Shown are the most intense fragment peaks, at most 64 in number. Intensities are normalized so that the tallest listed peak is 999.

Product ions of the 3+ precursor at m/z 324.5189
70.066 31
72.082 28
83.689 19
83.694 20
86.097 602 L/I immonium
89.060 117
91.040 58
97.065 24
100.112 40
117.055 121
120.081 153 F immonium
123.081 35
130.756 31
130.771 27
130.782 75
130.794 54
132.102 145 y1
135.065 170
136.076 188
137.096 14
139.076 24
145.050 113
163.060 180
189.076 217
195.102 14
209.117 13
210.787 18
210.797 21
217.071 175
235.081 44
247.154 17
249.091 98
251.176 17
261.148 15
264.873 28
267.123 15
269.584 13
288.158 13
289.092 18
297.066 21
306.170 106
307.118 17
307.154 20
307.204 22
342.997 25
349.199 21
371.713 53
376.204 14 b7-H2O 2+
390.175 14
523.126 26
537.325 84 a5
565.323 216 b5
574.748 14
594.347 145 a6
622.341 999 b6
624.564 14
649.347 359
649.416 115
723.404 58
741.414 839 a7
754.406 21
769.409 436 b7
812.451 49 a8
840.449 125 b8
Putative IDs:
1. TRIGHGFAL, fairly high, 95%
Modified residues: none
Calculated mass: 970.5348 Da
Precursor error: +0.0 ppm
Neutral mass: 970.535 Da
Order not fixed by the main ion series: T1-H5

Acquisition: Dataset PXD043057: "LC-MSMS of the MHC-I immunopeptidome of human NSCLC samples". Organism: Homo sapiens. Sample details: material: lung tumor tissue; clinical group: non-small cell lung carcinoma; extract: MHC class I immunoprecipitation (W6/32), eluted peptides. These are peptides measured without any protease digest. Measured on orbitrap.